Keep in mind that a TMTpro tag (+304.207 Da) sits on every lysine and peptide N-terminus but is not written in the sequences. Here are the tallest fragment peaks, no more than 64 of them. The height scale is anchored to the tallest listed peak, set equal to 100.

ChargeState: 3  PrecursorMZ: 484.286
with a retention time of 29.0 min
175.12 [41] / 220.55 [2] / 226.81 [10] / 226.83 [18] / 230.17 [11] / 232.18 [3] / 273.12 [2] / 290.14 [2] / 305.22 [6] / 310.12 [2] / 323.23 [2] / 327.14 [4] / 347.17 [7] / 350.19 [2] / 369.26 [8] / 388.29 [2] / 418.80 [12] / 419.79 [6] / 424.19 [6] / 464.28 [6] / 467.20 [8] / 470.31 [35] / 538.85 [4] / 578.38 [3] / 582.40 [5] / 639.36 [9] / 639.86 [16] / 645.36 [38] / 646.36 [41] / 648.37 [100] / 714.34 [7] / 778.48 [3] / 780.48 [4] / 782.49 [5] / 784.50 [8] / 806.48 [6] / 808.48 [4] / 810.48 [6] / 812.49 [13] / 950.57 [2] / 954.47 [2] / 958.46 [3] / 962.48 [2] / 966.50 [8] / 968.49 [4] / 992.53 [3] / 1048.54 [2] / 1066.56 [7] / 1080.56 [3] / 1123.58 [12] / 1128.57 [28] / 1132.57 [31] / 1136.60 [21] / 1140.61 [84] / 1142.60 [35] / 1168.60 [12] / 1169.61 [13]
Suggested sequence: KVMHGDR (prob. 90%)
Chemical formula: C50[13C]14H109N15[15N]4O16S | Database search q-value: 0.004 | Stretches of unproven order: M3-H4
Annotated peaks: 175.12: y1 | 273.12: y2-NH3 | 290.14: y2 | 305.22: cleaved tag | 347.17: y3 | 369.26: b1²⁺ | 418.80: b2²⁺ | 467.20: y4-NH3 | 714.34: y6

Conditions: The protein sample was treated with trypsin for digestion. The mass spectrometer was Orbitrap Fusion Lumos.